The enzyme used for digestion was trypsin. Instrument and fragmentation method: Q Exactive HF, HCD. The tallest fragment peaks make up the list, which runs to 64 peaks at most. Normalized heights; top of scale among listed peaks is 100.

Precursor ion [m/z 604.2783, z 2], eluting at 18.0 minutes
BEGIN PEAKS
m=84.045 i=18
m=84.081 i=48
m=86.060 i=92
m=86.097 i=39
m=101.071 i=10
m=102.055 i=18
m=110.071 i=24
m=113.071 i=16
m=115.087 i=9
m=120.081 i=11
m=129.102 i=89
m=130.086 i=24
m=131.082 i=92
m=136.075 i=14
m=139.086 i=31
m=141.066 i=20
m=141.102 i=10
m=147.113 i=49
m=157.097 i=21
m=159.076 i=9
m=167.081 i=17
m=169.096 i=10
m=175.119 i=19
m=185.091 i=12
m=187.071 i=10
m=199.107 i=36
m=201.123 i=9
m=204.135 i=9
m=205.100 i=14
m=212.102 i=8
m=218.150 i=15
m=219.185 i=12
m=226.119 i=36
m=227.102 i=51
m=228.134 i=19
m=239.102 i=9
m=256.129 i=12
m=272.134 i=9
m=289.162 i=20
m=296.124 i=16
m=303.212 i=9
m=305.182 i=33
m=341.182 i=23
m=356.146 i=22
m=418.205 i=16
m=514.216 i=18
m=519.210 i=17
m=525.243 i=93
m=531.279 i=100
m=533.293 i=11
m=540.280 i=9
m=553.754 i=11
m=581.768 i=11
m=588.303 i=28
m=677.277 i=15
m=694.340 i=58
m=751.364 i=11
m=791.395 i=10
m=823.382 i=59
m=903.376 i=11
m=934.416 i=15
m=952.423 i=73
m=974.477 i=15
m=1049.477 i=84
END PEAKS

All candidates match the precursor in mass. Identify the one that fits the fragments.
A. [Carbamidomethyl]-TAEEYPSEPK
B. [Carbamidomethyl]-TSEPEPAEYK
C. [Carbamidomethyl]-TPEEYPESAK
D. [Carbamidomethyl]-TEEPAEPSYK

Best fit: C
Matching the b and y ions to the spectrum gives 4 for A, 4 for B, 14 for C and 7 for D.

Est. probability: 85%
Peak assignments:
84.045 → imm(E-H2O)
84.081 → imm(K-NH3)
102.055 → imm(E)
129.102 → y1-H2O
130.086 → y1-NH3
131.082 → a1
136.075 → imm(Y)
147.113 → y1
159.076 → b1
199.107 → int(PE-CO)
201.123 → y2-NH3
218.150 → y2
227.102 → int(PE)
228.134 → a2
256.129 → b2
305.182 → y3
356.146 → int(PEE)
514.216 → b4
519.210 → int(PEEY)
525.243 → y9²⁺
531.279 → y5
677.277 → b5
694.340 → y6
823.382 → y7
903.376 → b7
934.416 → y8-H2O
952.423 → y8
1049.477 → y9